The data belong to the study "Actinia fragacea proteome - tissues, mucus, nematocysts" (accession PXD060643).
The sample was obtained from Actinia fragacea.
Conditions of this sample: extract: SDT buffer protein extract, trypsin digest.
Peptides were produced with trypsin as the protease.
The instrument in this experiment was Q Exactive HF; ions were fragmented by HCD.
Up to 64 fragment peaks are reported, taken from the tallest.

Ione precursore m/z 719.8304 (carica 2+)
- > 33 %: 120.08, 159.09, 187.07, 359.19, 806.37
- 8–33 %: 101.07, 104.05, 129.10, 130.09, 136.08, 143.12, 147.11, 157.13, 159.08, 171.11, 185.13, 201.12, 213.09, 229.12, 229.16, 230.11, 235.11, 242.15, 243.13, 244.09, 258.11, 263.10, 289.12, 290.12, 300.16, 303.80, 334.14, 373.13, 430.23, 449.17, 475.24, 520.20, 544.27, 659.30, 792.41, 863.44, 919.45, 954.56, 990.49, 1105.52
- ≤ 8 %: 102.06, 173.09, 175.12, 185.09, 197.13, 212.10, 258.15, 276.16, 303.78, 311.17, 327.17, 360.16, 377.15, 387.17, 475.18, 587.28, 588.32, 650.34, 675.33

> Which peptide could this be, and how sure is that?
DAFDALFDNAPDK (prob. 99%)

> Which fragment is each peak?
120.08 Imm-F
129.10 y1-H2O
130.09 y1-NH3
147.11 y1
157.13 int(AL-CO)
159.08 a2
185.09 int(PD-CO)
185.13 int(AL)
187.07 b2
213.09 int(PD)
235.11 int(FD-CO)
263.10 int(FD)
300.16 int(DAL)
334.14 b3
359.19 y3
377.15 int(FDN)
430.23 y4
449.17 b4
520.20 b5
544.27 y5
659.30 y6
806.37 y7
919.45 y8
990.49 y9
1105.52 y10

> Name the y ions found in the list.
y1, y3, y4, y5, y6, y7, y8, y9 and y10.

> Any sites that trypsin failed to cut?
Missed sites: 0.

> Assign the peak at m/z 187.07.
m/z 187.07 represents b2, namely the first 2 residues (DA), charge 1+.

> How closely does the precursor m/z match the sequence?
Calculated m/z: 719.8279; error: +3.5 ppm.